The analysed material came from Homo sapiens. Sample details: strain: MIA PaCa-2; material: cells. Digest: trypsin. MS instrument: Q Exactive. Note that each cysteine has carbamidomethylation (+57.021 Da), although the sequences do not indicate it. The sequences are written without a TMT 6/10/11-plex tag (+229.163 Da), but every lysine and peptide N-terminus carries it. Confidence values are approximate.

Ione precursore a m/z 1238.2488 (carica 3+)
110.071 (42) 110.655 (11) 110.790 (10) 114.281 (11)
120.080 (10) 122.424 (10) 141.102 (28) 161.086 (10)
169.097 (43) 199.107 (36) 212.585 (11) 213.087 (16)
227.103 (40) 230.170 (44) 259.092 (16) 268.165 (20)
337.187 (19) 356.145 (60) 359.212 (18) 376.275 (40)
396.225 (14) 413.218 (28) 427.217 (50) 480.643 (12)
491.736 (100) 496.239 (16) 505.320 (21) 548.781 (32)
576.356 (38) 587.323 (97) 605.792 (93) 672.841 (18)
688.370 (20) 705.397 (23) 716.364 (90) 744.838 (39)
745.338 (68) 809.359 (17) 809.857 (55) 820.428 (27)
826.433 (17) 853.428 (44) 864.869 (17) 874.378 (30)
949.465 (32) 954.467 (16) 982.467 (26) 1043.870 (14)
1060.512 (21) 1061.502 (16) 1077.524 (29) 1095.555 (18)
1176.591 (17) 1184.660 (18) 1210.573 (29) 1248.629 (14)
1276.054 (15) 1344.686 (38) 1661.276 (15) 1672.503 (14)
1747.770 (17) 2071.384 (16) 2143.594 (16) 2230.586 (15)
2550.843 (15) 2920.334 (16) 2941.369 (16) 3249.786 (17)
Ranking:
1. ELDEHELDYDEEVPEEPAPAVQEDEAEK [confident, 99%]
Modifications: only the fixed ones
Chemical formula: C154[13C]8H244N34[15N]2O63
Share of listed intensity explained: 73%
Bond coverage: 18 of 27
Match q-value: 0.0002
Fragment annotation:
- imm. H, 110.071
- internal-PA-CO, 141.102
- internal-PA, 169.097
- internal-PE-CO, 199.107
- internal-PE, 227.103
- cleaved tag, 230.170
- internal-EE, 259.092
- internal-PAV, 268.165
- internal-PAPA, 337.187
- internal-PEE, 356.145
- b1, 359.212
- y1, 376.275
- internal-PAVQ, 396.225
- b5++, 427.217
- b6++, 491.736
- y2, 505.320
- y3, 576.356
- b3, 587.323
- b8++, 605.792
- y10++, 672.841
- y4-NH3, 688.370
- y4, 705.397
- b4, 716.364
- b10++, 744.838
- b10++ M+1, 745.338
- b11++, 809.359
- y5, 820.428
- b5, 853.428
- b12-H2O++, 864.869
- y6, 949.465
- a6, 954.467
- b6, 982.467
- y7-NH3, 1060.512
- y7, 1077.524
- b7, 1095.555
- y8, 1176.591
- b8, 1210.573
- y10, 1344.686